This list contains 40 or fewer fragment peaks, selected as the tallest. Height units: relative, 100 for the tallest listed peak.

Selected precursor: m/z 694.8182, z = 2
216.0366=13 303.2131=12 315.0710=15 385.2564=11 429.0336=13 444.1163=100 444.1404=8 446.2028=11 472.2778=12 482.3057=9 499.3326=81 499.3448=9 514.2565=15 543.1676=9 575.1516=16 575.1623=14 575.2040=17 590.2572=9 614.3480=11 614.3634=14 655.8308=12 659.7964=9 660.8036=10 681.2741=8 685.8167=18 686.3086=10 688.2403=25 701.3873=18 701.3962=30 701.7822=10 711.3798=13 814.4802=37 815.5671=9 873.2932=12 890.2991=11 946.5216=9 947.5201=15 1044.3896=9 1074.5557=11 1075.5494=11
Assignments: 303.2131 y2; 499.3326 y4; 614.3634 y5; 701.3962 y6; 814.4802 y7; 1074.5557 y9; 315.0710 b2; 444.1163 b3; 575.1623 b4; 688.2403 b5; 890.2991 b7; 385.2564 y3-NH3; 482.3057 y4-NH3; 685.8167 precursor-H2O^2; 686.3086 precursor-NH3^2; 1075.5494 y9 M+1
Putative IDs:
1) AY(ph)EMLSDPVKR [0.99]
Modifications: phosphorylation on Y2 | Elemental formula: C57H94N15O21PS | Precursor mass error: +0.8 ppm | Matched intensity: 59% | Cleavages seen: 7 of 10 | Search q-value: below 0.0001 | Taxon: Homo sapiens | Precursor neutral mass: 1387.622 Da | Order taken from the database: A1-Y2, P8-V9, K10-R11

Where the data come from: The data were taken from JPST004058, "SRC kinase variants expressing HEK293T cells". The sample was prepared from Homo sapiens. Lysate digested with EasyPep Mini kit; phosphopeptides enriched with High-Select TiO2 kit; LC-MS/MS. Conditions of this sample: strain: HEK293T; material: cell lysate; extract: TiO2 phosphopeptide enrichment. Digestion protease: trypsin.